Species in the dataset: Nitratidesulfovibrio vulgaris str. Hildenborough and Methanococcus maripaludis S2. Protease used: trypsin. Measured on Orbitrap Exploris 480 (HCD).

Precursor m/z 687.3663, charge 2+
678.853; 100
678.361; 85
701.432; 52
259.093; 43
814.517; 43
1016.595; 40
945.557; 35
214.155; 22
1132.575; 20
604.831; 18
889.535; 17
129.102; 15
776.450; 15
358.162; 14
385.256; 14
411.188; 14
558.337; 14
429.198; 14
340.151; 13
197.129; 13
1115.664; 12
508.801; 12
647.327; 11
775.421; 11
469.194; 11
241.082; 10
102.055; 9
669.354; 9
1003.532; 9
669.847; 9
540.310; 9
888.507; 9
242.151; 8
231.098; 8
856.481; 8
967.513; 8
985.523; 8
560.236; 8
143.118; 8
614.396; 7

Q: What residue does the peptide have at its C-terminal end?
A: The residue is glutamate (E).

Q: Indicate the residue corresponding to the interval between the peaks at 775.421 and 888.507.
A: That is a gap of 113.086, so it matches leucine or isoleucine (L/I) (residue mass 113.084).

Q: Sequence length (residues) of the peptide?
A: 11 residues.

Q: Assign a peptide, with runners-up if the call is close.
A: QLEDLKKELEE - 99%

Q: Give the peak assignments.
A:
647.327,y5
775.421,y6
888.507,y7
1003.532,y8
1132.575,y9
242.151,b2
259.093,y2-H2O
985.523,y8-H2O
469.194,b4-NH3
967.513,b8-NH3
540.310,b9-H2O++
604.831,b10-H2O++
214.155,a2
678.361,prec-H2O++
678.853,prec-NH3++
340.151,int LED-H2O
358.162,int LED
102.055,Imm-E